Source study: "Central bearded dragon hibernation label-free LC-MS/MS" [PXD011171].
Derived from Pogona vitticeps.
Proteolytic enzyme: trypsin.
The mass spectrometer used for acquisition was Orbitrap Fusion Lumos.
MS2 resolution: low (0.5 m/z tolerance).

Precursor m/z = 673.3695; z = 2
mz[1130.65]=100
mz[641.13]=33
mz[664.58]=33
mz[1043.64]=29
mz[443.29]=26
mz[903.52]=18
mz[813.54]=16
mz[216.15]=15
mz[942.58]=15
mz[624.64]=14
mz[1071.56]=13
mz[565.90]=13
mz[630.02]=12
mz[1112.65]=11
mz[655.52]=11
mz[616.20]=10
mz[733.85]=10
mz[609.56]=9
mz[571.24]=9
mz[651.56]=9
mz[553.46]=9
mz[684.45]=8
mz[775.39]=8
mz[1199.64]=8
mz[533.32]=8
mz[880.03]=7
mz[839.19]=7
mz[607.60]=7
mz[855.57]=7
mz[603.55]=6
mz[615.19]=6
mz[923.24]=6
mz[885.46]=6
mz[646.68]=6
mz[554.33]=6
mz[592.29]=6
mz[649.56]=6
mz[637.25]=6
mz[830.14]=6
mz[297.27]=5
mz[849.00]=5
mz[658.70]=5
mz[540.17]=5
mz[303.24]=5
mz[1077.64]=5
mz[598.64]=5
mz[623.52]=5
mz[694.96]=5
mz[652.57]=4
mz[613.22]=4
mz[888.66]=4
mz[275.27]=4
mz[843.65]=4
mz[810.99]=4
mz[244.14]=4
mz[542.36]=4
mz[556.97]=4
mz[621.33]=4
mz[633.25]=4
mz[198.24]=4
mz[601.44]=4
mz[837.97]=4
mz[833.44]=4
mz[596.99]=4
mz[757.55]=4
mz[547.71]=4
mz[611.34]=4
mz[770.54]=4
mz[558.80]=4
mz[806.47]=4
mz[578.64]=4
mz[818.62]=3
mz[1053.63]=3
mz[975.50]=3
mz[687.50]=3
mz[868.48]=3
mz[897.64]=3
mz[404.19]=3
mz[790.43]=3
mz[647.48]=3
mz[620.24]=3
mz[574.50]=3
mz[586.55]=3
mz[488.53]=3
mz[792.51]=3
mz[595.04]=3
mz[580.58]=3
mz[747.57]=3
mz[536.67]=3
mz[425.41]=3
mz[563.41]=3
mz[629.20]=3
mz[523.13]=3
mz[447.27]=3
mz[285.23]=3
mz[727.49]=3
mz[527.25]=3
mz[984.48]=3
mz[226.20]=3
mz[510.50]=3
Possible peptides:
* SKSTEEIQPAKK (0.99)
Formula: C57H100N16O21
Mass error: -0.3 ppm
Bonds covered: 10 of 11
Protein: Regulator of G-protein signaling 14 isoform X2 (RGS14, A0ABM5FKT1)
Taxon: Pogona vitticeps
Order taken from the database: P9-A10
Peak identities: y10 (1130.65), precursor-18^2 (664.58), y9 (1043.64), y4 (443.29), b8 (903.52), y7 (813.54), b2 (216.15), y8 (942.58), b10 (1071.56), y10^2 (565.90), y11^2 (630.02), y10-18 (1112.65), y5 (571.24), y5-18 (553.46), y6 (684.45), b7 (775.39), b11 (1199.64), b5 (533.32), b8-18 (885.46), b3 (303.24), b2-18 (198.24), b10-18 (1053.63), b4 (404.19), b3-18 (285.23)